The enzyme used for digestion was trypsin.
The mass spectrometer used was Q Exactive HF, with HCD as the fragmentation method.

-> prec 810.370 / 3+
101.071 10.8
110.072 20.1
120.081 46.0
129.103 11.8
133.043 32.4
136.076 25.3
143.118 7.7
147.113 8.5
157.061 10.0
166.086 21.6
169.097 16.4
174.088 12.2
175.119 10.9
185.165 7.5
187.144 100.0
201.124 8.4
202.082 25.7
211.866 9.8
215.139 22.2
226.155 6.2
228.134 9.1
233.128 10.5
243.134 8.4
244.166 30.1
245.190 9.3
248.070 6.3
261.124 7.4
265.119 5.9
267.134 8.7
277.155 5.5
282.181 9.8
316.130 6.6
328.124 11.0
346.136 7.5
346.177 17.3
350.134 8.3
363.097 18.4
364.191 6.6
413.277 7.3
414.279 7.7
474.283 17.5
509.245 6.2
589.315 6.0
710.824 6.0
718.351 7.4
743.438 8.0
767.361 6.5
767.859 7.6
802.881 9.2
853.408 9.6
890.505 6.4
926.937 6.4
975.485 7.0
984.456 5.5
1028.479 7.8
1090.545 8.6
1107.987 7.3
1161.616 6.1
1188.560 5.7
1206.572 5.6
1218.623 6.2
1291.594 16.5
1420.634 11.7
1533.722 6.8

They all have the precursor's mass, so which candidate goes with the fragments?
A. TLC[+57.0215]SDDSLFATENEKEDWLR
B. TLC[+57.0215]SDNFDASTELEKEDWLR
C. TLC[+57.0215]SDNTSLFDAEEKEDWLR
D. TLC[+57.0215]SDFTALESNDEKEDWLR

D, which is TLC[+57.0215]SDFTALESNDEKEDWLR. The b and y ion matches total 9 for A, 9 for B, 9 for C and 16 for D.

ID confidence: 99%
Labelled peaks: 120.081: imm F, 133.043: imm C(cam), 175.119: y1, 187.144: a2, 215.139: b2, 350.134: internal SDF, 363.097: internal C[+57.0215]SD, 474.283: y3, 589.315: y4, 710.824: y11^2, 718.351: y5, 767.361: y12^2, 767.859: y12^2 isotope, 802.881: y13^2, 853.408: y14^2, 926.937: y15^2, 975.485: y7, 984.456: y16^2, 1107.987: y18^2, 1291.594: y10, 1420.634: y11, 1533.722: y12